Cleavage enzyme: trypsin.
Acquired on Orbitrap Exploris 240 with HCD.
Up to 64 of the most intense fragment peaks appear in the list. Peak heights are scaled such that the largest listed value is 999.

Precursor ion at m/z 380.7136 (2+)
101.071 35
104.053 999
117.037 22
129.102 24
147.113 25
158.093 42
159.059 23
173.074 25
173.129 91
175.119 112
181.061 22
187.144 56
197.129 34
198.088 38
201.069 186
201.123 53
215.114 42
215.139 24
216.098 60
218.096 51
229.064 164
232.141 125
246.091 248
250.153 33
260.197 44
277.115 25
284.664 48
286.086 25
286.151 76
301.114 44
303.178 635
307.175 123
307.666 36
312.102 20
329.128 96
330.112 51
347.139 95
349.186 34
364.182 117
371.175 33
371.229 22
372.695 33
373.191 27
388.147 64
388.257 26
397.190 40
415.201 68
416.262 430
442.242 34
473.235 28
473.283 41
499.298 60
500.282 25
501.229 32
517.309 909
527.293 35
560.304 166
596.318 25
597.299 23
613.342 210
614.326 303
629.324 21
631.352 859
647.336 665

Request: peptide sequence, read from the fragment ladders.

The precursor at m/z 380.7136, charge 2+, has a neutral mass of 759.413 Da.

Start at 19.018 (water plus a proton) and follow the y series from the C-terminus:
y1 147.113: +128.095 = K
y2 260.197: +113.084 = L/I
y3 388.257: +128.060 = Q
y5 560.304: +172.047 = a gap that could be D + G
y6 647.336: +87.032 = S
MH+ exceeds the last y ion by 113.08, corresponding to L/I

b-ion ladder, read starting at the N-terminus, from a single proton (1.007):
b2 201.123: +200.116 = a gap that could be L/I + S, or T + V
b(n) 501.229: +300.106 = a gap that could be H + Y, or N + W
Subtract the last b ion from the whole peptide (MH+, less water): 241.18 = a gap that could be K + L/I

From these steps alone: LS{172.047}QLK. L = Leu or Ile.

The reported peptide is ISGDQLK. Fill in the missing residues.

172.047 = GD (calculated 172.048)
Calculated mass 759.413 Da; observed 759.413 Da.

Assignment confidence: 95%
Peak annotations:
147.113 → y1 +K
260.197 → y2 +L
388.257 → y3 +Q
560.304 → y5 +GD
647.336 → y6 +S
201.123 → b2 +IS
501.229 → b5 +GDQ
129.102 → y1-H2O
371.229 → y3-NH3
629.324 → y6-H2O
173.129 → a2
473.235 → a5
101.071 → immonium Q